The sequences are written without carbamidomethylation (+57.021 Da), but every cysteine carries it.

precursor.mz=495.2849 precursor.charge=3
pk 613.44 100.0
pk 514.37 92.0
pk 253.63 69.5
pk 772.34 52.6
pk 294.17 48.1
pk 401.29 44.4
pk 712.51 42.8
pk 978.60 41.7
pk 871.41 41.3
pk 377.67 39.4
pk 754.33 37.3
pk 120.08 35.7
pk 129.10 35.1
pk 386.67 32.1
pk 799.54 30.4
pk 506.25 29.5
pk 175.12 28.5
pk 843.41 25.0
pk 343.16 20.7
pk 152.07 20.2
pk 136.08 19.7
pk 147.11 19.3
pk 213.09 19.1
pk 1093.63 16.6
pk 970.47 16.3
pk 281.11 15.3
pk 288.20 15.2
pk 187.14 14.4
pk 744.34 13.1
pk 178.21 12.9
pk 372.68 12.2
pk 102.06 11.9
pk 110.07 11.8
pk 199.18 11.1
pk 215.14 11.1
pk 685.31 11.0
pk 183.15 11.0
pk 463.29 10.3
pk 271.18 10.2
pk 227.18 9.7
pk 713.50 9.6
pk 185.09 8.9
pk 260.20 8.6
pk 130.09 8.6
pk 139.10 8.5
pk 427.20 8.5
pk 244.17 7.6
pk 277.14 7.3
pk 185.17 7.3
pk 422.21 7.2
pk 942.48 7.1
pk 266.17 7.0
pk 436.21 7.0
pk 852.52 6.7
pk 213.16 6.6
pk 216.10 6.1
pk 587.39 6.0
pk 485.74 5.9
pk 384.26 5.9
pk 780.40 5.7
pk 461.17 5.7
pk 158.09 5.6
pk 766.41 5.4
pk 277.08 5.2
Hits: no confident match
Measured neutral mass: 1482.833 Da

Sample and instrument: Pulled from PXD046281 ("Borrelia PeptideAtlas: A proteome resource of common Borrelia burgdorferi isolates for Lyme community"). The sample comes from Borreliella burgdorferi. Conditions of this sample: run type: fraction series; strain: B31-5A4; extract: total proteome, high pH reversed-phase fractionation; fraction: fraction 5.